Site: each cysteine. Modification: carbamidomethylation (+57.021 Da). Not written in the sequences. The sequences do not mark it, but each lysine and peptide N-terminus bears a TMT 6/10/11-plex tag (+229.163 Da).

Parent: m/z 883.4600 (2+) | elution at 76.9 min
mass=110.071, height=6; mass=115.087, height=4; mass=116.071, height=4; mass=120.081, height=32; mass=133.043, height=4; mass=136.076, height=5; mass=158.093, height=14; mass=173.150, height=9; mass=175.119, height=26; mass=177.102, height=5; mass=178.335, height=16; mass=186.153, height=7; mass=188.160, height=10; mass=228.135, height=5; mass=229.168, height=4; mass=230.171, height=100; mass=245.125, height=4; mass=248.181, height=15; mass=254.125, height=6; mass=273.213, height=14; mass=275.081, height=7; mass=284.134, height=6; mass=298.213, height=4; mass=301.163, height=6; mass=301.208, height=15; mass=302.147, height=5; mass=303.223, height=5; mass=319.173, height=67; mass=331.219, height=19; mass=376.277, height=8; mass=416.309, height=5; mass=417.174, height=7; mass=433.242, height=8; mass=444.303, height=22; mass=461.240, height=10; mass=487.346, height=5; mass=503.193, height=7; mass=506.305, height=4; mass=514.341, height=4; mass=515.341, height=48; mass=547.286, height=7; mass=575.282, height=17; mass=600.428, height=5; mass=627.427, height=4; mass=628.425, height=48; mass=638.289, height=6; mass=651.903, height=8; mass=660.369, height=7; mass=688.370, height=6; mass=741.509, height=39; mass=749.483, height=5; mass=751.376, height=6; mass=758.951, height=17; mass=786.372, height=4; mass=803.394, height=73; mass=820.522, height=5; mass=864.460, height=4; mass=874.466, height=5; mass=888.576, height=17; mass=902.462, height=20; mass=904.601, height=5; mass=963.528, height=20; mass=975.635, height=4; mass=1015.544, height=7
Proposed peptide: ACNLDVILGFDGSR (secure, 99%)
Mass error: +1.3 ppm
Bond coverage: 10 of 13
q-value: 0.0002
From protein: Collagen alpha-3(VI) chain (COL6A3, P12111)
Location: 1834-1847
Taxon: Homo sapiens
Order not fixed by the main ion series: G9-D11, G12-S13
Annotation:
| m/z | ion |
|---|---|
| 120.081 | Imm-F |
| 133.043 | Imm-C(cam) |
| 158.093 | y1-NH3+ |
| 175.119 | y1+ |
| 228.135 | internal NL |
| 230.171 | cleaved tag |
| 245.125 | y2-NH3+ |
| 273.213 | a1+ |
| 275.081 | internal CN |
| 301.163 | y3-H2O+ |
| 301.208 | b1+ |
| 302.147 | y3-NH3+ |
| 319.173 | y3+ |
| 417.174 | y4-NH3+ |
| 433.242 | a2+ |
| 461.240 | b2+ |
| 503.193 | internal CNLD |
| 547.286 | a3+ |
| 575.282 | b3+ |
| 638.289 | y6+ |
| 660.369 | a4+ |
| 688.370 | b4+ |
| 751.376 | y7+ |
| 786.372 | b5-NH3+ |
| 803.394 | b5+ |
| 864.460 | y8+ |
| 874.466 | a6+ |
| 902.462 | b6+ |
| 963.528 | y9+ |
| 1015.544 | b7+ |
Probable second peptide in the scan: TLALLFVGATGAEAEAGGGKK (3+), giving y1+ 376.277, b2+ 444.303, b3+ 515.341, b4+ 628.425, b5+ 741.509, b6+ 888.576, y5+ 904.601, y6+ 975.635

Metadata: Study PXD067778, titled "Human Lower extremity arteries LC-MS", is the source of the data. The sample was prepared from Homo sapiens. Experimental condition: material: lower extremity artery. Proteolysis: trypsin. MS2 spectra: HCD, acquired on TripleTOF 5600.